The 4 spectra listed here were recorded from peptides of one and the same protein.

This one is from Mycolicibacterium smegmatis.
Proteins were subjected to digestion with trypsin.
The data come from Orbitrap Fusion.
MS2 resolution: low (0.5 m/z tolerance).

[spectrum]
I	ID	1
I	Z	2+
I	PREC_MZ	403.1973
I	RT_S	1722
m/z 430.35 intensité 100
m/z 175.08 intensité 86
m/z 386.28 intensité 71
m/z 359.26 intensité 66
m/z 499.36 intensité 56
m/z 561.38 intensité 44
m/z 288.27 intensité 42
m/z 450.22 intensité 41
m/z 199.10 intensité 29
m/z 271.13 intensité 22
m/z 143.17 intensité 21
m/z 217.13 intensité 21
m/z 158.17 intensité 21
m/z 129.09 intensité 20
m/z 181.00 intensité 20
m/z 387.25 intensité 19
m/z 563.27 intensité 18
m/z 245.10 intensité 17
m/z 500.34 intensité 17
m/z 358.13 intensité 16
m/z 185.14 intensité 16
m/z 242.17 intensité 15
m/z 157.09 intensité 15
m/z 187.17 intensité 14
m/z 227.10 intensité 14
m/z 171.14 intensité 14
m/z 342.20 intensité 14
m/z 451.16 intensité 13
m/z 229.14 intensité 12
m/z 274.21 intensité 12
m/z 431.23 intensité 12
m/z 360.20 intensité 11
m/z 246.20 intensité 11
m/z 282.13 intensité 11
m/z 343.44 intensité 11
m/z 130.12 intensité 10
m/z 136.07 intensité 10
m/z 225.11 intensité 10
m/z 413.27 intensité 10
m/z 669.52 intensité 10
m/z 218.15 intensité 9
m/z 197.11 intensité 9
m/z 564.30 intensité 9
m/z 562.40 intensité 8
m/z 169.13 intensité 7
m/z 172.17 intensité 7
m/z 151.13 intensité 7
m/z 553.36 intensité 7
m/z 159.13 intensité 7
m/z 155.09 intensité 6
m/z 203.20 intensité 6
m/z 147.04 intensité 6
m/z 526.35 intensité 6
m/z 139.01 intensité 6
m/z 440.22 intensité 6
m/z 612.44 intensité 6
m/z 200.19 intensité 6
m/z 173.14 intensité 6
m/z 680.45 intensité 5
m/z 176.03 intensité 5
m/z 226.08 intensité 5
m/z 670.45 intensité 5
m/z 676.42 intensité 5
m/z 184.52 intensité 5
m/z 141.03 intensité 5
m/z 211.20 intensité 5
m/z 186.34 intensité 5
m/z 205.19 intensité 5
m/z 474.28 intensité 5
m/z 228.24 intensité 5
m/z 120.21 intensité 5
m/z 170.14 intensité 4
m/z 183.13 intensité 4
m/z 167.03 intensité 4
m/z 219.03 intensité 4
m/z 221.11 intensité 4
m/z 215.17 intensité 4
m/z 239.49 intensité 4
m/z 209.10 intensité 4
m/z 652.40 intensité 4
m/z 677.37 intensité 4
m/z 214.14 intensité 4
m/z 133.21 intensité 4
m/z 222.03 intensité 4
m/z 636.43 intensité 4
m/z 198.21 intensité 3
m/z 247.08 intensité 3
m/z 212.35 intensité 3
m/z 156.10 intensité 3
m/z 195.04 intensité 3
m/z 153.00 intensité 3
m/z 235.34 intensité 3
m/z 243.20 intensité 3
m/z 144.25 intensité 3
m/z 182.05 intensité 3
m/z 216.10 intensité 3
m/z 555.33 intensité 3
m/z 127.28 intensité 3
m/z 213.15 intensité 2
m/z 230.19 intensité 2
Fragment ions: 175.08 -> y1 +R, 288.27 -> y2 +L, 359.26 -> y3 +A, 430.35 -> y4 +A, 561.38 -> y5 +M, 676.42 -> y6 +D, 245.10 -> b2 +ED, 158.17 -> y1-NH3, 413.27 -> y4-NH3, 227.10 -> b2-H2O, 358.13 -> b3-H2O, 217.13 -> a2, 360.20 -> y3 M+1, 431.23 -> y4 M+1, 562.40 -> y5 M+1
Best hit: EDMAALR (secure)

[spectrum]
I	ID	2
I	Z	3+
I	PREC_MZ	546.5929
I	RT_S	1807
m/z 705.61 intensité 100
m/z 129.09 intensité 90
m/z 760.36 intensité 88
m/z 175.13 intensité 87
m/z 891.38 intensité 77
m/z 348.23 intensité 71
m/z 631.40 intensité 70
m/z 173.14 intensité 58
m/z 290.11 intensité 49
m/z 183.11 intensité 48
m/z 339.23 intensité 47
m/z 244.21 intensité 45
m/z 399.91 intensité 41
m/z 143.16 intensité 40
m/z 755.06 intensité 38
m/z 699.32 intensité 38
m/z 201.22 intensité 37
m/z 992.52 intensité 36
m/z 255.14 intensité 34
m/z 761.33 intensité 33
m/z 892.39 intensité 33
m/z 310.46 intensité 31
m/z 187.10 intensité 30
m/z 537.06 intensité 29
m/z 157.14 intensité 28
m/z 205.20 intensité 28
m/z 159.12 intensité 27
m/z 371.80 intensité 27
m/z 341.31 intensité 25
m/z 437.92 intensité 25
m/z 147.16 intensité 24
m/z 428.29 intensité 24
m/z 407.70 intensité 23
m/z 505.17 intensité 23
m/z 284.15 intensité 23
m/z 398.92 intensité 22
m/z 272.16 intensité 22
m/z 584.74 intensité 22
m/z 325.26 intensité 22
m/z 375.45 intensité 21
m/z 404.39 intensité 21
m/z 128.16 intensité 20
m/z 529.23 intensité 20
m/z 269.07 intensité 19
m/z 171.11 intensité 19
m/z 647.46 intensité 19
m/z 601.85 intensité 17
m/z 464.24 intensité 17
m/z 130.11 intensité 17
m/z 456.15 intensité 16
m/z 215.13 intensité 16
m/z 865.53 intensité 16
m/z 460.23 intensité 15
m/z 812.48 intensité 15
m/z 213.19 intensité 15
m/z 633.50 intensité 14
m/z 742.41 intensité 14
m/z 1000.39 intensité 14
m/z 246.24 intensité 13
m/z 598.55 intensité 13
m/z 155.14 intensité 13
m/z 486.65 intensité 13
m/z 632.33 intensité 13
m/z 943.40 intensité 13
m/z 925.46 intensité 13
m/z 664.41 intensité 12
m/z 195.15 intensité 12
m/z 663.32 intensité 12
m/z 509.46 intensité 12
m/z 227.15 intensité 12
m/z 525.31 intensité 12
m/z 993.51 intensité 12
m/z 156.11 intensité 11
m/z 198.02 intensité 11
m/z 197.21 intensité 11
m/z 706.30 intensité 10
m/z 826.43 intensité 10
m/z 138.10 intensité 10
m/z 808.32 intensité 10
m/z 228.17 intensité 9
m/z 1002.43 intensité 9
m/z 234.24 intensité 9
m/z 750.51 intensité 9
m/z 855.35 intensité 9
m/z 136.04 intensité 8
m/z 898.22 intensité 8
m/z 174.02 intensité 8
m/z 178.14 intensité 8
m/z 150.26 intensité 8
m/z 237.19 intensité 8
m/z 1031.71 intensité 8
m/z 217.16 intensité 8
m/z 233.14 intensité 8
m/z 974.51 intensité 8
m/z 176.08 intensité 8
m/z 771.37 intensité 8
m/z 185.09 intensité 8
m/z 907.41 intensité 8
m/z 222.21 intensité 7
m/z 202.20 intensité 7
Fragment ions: 147.16 -> y1 +K, 284.15 -> y2 +H, 456.15 -> y4 +DG, 699.32 -> y6 +GW, 943.40 -> y8 +MI, 1000.39 -> y9 +G, 399.91 -> b3 +HYV, 537.06 -> b4 +H, 269.07 -> b4^2+, 348.23 -> b6^2+ +TG, 136.04 -> imm. Y, 159.12 -> imm. W
Best hit: HYVHTGMIGWDGHK (secure)

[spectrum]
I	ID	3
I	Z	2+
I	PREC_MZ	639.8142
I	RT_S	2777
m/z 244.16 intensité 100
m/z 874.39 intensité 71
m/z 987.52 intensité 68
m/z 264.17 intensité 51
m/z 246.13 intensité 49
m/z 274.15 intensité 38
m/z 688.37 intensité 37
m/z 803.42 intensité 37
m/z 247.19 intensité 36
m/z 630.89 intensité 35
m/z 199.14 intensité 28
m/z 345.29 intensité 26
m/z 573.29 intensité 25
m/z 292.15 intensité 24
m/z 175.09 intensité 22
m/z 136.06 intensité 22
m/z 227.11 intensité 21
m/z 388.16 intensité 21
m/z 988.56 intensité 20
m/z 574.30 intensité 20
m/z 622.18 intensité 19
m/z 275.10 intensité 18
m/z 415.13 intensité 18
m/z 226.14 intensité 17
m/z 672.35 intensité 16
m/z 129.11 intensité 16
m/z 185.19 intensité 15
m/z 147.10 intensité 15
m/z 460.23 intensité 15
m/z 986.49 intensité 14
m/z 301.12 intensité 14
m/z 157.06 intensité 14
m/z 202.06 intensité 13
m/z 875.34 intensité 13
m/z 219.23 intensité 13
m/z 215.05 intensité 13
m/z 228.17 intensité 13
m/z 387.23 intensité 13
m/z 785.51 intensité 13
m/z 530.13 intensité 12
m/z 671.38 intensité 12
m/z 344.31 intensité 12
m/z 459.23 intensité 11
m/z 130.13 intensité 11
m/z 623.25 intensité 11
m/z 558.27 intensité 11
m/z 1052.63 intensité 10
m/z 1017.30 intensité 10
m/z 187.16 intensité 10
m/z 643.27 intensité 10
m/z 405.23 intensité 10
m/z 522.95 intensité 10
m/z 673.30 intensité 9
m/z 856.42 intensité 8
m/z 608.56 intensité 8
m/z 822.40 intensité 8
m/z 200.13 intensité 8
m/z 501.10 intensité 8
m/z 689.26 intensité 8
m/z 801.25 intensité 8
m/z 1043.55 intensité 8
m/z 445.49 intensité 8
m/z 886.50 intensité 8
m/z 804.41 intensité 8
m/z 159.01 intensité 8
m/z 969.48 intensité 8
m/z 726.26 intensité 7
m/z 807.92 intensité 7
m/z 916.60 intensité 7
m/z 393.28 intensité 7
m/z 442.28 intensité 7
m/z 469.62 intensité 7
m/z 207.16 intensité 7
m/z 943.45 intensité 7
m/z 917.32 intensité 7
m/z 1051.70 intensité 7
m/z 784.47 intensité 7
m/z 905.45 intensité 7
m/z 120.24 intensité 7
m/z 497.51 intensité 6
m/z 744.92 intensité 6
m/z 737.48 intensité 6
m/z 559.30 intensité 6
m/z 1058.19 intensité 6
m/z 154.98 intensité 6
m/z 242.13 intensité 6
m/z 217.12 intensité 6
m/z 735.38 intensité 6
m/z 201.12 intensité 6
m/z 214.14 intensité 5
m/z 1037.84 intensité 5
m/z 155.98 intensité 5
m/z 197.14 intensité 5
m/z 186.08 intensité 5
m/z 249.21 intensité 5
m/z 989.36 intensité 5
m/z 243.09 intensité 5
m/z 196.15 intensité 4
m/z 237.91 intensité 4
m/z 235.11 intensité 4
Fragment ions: 147.10 -> y1 +K, 244.16 -> y2 +P, 345.29 -> y3 +T, 460.23 -> y4 +D, 688.37 -> y6 +DL, 803.42 -> y7 +D, 874.39 -> y8 +A, 987.52 -> y9 +L, 292.15 -> b2 +QY, 405.23 -> b3 +L, 129.11 -> y1-H2O, 226.14 -> y2-H2O, 227.11 -> y2-NH3, 442.28 -> y4-H2O, 671.38 -> y6-NH3, 856.42 -> y8-H2O, 969.48 -> y9-H2O, 274.15 -> b2-H2O, 387.23 -> b3-H2O, 388.16 -> b3-NH3, 459.23 -> b4-NH3, 917.32 -> b8-NH3, 264.17 -> a2, 573.29 -> y5 or b5-H2O, 630.89 -> p-H2O^2+, 136.06 -> imm. Y, 804.41 -> y7 M+1, 875.34 -> y8 M+1, 988.56 -> y9 M+1
Best hit: QYLADDLDTPK (secure)

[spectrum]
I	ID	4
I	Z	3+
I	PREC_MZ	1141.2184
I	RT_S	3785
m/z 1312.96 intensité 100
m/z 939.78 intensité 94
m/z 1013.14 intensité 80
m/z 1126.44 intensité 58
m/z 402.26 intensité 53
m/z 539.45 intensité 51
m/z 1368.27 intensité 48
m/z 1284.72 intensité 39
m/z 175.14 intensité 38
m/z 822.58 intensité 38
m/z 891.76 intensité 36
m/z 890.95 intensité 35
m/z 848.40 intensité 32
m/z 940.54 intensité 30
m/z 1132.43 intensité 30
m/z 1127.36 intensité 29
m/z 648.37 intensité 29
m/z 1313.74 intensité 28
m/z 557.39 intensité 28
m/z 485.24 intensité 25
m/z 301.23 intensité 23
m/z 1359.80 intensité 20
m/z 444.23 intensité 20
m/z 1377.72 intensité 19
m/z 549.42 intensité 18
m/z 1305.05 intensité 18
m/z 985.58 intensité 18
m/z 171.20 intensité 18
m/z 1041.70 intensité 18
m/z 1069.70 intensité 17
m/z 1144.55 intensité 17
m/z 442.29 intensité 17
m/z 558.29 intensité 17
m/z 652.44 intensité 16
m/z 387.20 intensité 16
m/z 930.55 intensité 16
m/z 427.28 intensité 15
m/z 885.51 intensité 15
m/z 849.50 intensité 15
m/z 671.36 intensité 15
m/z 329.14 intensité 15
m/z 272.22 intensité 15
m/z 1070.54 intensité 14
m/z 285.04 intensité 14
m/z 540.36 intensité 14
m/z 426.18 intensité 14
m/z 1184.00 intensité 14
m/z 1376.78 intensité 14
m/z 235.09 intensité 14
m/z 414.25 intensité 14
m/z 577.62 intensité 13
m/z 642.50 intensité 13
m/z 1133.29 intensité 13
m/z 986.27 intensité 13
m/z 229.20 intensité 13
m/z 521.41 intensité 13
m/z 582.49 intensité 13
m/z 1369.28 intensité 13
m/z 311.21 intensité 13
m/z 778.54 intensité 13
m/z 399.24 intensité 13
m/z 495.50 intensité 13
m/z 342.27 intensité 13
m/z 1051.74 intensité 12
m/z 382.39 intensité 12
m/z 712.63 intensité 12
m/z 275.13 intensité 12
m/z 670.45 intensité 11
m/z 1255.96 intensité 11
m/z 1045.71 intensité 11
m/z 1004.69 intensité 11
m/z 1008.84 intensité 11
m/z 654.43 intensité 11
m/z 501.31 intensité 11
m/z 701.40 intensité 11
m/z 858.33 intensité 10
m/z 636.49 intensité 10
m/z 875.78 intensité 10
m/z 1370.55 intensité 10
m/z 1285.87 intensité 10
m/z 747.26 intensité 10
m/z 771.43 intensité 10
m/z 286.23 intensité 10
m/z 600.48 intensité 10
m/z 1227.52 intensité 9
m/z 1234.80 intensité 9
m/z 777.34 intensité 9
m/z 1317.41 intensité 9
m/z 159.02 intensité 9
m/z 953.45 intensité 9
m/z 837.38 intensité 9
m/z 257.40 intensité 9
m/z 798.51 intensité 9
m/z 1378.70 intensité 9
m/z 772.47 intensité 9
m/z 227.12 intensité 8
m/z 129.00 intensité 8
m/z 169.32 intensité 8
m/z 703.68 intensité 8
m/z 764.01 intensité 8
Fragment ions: 175.14 -> y1 +R, 648.37 -> y6, 777.34 -> y7 +E, 848.40 -> y8 +A, 985.58 -> y9 +H, 1377.72 -> y13, 822.58 -> y15^2+ +HE, 890.95 -> y16^2+ +H, 939.78 -> y17^2+ +P, 1013.14 -> y18^2+ +F, 1069.70 -> y19^2+ +I, 1126.44 -> y20^2+ +L, 1255.96 -> y23^2+ +GSD, 1312.96 -> y25^2+ +GG, 1376.78 -> y26^2+ +Q, 171.20 -> b2 +IG, 272.22 -> b3 +T, 329.14 -> b4 +G, 442.29 -> b5 +L, 557.39 -> b6 +D, 670.45 -> b7 +I, 798.51 -> b8 +Q, 444.23 -> y4-H2O, 311.21 -> b4-H2O, 652.44 -> b7-H2O, 764.01 -> b16-H2O^2+, 1184.00 -> b23^2+ or y21^2+, 849.50 -> y8 M+1, 1378.70 -> y13 M+1
Best hit: IGTGLDIQGGGSDLIFPHHEYSAAHAESVTGER (secure)

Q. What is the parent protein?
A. L-cysteine:1D-myo-inositol 2-amino-2-deoxy-alpha-D-glucopyranoside ligase (mshC, A0QZY0).

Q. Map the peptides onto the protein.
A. EDMAALR (113-119), IGTGLDIQGGGSDLIFPHHEYSAAHAESVTGER (239-271), HYVHTGMIGWDGHK (276-289), QYLADDLDTPK (364-374).

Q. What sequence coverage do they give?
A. Covered: 65 of 412 residues = 16%.